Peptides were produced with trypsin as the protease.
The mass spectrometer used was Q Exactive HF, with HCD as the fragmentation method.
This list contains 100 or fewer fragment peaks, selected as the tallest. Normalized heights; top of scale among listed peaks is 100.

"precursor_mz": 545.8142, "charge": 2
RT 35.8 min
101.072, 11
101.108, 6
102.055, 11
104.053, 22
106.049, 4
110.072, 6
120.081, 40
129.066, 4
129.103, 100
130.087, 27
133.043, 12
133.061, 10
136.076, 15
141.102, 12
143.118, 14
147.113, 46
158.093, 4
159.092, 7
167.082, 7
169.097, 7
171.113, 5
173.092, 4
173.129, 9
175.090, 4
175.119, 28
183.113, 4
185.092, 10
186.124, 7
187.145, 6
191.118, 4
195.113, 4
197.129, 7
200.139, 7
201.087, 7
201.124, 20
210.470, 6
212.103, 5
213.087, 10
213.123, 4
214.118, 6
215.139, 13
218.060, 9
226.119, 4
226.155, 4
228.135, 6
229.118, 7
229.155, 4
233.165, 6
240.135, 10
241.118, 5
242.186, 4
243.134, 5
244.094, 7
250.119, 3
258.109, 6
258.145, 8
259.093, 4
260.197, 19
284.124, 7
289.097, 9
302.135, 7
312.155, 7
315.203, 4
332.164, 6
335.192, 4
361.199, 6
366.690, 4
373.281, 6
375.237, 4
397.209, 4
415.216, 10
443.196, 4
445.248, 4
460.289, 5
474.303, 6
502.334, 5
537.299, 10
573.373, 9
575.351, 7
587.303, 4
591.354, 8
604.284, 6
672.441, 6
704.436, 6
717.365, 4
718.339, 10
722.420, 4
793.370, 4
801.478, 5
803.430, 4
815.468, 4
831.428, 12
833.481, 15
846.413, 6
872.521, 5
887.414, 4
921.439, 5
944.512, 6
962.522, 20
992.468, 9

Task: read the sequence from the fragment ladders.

Given a precursor m/z of 545.8142 and a charge of 2+, the neutral mass equals 1089.614 Da.

Starting from water plus a proton (19.018), the y series reads from the C-terminus:
y1 147.113: +128.095 = K
y2 260.197: +113.084 = L/I
y3 373.281: +113.084 = L/I
y5 591.354: +218.073 = perhaps A + M(+15.99), or M + S (order unknown)
y6 704.436: +113.082 = L/I
y7 833.481: +129.045 = E
y8 962.522: +129.041 = E
Gap between the last y ion and the whole peptide (MH+): 128.10 = K

b ions, from the N-terminus, starting at a proton (1.007):
b2 258.145: +257.138 = perhaps E + K, or R + T (order unknown)
b 587.303: +329.158 = a gap, not read here
b 718.339: +131.036 = M
b 831.428: +113.089 = L/I
b 944.512: +113.084 = L/I
Final b -> MH+ less water: 128.10 = K

From b 587.303, y 591.354 and the neutral mass: 87.03 = S

Record: peptide KEELSMLLK, matched; mass 1089.610 Da, calculated. The mass differences alone cannot distinguish L from I.

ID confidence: confident, 99%
Peak labels:
* 129.103 = y1-H2O
* 147.113 = y1
* 130.087 = y1-NH3
* 104.053 = immonium M
* 962.522 = y8
* 260.197 = y2
* 833.481 = y7
* 831.428 = b7
* 102.055 = immonium E
* 718.339 = b6
* 240.135 = b2-H2O
* 537.299 = precursor-NH3^2
* 591.354 = y5
* 258.145 = b2
* 373.281 = y3
* 332.164 = LSM internal
* 704.436 = y6
* 101.108 = a1
* 944.512 = b8
* 241.118 = b2-NH3
* 803.430 = a7
* 815.468 = y7-H2O
* 242.186 = y2-H2O
* 587.303 = b5
* 445.248 = LSML internal
Probable co-eluting peptide: GLTKEPC(cam)EFTVVTR [z=3] - b2 171.113, y1 175.119, y3 375.237, y4 474.303, y5 575.351, y6 722.420